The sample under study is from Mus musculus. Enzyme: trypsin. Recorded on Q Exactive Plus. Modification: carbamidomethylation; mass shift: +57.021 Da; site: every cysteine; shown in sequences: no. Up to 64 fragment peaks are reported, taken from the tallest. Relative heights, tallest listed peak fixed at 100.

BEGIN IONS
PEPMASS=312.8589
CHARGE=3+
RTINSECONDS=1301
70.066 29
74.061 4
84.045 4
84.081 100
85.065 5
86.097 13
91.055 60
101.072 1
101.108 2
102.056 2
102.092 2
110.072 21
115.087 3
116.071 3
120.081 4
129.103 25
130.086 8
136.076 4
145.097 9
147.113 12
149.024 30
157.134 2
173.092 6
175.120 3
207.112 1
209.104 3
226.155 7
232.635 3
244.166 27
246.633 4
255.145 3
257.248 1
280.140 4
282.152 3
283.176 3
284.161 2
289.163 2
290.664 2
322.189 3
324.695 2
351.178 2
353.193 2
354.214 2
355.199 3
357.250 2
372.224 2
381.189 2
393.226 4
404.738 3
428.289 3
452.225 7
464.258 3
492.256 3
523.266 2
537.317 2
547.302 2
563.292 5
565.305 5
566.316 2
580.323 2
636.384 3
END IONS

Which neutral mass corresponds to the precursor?
935.555 Da, the result of (m/z minus 1.00728) times 3.

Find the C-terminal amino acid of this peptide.
The residue is lysine (K).

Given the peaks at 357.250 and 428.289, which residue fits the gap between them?
The gap amounts to 71.039; the matching residue is alanine (A) at residue mass 71.037.

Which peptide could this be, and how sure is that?
- KTAAHAIPK [confident]

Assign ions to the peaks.
ion	m/z
immonium P	70.066
y1++	74.061
immonium K-NH3	84.081
immonium L/I	86.097
a1	101.108
immonium H	110.072
y1-H2O	129.103
y1-NH3	130.086
y1	147.113
y2-H2O	226.155
y2	244.166
b5-NH3++	246.633
b5++	255.145
AAH internal	280.140
b6-NH3++	282.152
y5++	283.176
b3-NH3	284.161
b6++	290.664
HAI internal	322.189
AAHA internal	351.178
y7++	354.214
b4-NH3	355.199
y3	357.250
b4	372.224
TAAH internal	381.189
AHAI internal	393.226
y8++	404.738
y4	428.289
b5-NH3	492.256
b6-NH3	563.292
b6	580.323
y6	636.384

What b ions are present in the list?
b4, b5 and b6.